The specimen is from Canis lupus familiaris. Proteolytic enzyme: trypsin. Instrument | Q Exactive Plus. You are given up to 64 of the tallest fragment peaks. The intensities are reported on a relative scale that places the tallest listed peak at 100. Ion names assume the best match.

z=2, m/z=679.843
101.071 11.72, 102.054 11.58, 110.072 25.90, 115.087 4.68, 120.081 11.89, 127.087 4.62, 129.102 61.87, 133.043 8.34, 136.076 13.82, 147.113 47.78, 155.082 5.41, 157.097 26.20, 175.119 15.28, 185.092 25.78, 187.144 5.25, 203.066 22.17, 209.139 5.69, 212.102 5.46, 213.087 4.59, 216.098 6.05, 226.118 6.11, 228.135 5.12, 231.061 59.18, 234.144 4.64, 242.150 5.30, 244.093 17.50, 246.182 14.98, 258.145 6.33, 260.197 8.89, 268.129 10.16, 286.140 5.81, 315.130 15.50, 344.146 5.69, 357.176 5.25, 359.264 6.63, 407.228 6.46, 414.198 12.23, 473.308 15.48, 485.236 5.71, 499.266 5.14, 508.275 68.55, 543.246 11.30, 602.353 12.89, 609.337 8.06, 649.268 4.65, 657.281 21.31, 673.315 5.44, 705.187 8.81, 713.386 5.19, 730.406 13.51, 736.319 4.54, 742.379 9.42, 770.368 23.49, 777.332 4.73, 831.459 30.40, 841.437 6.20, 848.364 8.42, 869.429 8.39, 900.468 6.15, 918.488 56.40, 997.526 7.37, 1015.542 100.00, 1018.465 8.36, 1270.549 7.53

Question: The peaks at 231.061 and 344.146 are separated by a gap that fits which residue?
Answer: A residue mass of 113.084, that of leucine or isoleucine (L/I), matches the observed gap of 113.085.

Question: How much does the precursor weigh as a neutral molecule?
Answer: Using (m/z − 1.00728) × 2, the mass is 1357.671 Da.

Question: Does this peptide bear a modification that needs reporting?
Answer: No, none to report.

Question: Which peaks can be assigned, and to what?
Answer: {"y9": 1015.542, "y9++": 508.275, "y1-H2O": 129.102, "b2": 231.061, "y8": 918.488, "y1": 147.113, "y7": 831.459, "internal PS-CO": 157.097, "internal PS": 185.092, "a2": 203.066, "internal PSTQEN": 657.281, "internal EN": 244.093, "y4": 473.308, "y2": 246.182, "y6": 730.406, "y5": 602.353, "internal PSTQ": 414.198, "Imm-Q": 101.071, "Imm-E": 102.054, "internal PST-H2O": 268.129, "y9-H2O": 997.526, "y3": 359.264, "y7-H2O++": 407.228, "internal EN-CO": 216.098, "internal PST": 286.140, "internal QENL": 485.236, "b3": 344.146, "internal ENL": 357.176, "y6-NH3": 713.386, "y9-H2O++": 499.266, "internal NL": 228.135}

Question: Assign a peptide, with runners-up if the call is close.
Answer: DDIPSTQENLVK (almost certain)

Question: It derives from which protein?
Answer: Transforming growth factor beta receptor type 3 (A0A8C0RZ90), residues 327 to 338 (shared; other genes: 1).

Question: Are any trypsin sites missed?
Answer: Count: 0.

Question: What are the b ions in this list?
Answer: b2 and b3.